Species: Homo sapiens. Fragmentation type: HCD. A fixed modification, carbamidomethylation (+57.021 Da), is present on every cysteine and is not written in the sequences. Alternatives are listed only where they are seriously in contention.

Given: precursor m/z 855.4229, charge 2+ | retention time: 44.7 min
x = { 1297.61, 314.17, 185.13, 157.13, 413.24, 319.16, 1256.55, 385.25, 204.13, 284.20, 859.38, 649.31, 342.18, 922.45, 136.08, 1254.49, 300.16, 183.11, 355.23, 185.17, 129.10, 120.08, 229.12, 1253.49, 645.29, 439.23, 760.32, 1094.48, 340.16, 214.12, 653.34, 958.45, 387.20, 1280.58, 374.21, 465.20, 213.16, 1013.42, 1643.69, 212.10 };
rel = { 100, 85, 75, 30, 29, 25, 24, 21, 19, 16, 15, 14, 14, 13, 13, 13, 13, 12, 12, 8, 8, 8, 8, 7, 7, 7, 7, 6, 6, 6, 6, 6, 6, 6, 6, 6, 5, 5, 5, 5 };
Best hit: LAEVPNQVVDYYN(deam)GK 99%
Error: +0.3 ppm
Explained intensity: 76%
Protein match: Copine-4 (CPNE4, Q96A23)
Position in protein: 524-538
Taxon: Homo sapiens
Precursor neutral mass: 1708.831 Da
Residues the ladder does not order: L1-A2, P5-Q7, G14-K15
Marked peaks: 129.10 y1-H2O | 136.08 immonium Y | 157.13 a2 | 185.13 b2 | 204.13 y2 | 212.10 int(PN) | 229.12 int(EV) | 300.16 int(AEV) | 314.17 b3 | 319.16 y3 | 340.16 int(PNQ) | 342.18 int(NQV) | 385.25 a4 | 413.24 b4 | 439.23 int(VPNQ) | 465.20 y4-NH3 | 645.29 y5 | 649.31 y11^2+ | 760.32 y6 | 859.38 y7 | 958.45 y8 | 1280.58 y11-NH3 | 1297.61 y11